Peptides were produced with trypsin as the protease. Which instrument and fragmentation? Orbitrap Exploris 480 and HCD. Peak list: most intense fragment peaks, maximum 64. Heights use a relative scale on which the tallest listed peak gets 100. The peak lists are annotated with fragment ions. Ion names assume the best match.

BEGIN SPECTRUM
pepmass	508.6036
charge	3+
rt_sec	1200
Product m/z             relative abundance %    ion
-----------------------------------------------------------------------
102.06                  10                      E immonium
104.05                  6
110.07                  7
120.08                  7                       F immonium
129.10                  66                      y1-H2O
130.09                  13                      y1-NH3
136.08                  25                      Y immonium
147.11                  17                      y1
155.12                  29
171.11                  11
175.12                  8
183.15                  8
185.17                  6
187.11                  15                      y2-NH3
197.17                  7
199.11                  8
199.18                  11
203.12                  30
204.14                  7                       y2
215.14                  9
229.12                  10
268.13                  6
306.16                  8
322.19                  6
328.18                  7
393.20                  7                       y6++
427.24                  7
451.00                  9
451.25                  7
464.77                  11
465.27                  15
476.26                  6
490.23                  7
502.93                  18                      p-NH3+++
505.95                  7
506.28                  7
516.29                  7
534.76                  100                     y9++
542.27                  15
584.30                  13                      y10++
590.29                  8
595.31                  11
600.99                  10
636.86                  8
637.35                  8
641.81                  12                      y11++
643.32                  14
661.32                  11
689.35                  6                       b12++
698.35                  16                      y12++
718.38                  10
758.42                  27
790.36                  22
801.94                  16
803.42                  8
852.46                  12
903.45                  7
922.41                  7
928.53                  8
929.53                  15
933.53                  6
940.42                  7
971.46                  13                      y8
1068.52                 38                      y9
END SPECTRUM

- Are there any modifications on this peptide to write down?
  No.

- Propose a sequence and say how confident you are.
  {"KLDVPGEDRFYGK": "99%"}
Another precursor seems to contribute: RGNVDTIELTPIKNEATR, 4+, precursor 507.53. Ions: y1 175.12, b3 328.18, b4 427.24, b5 542.27, y5 590.29, b6 643.32, y6 718.38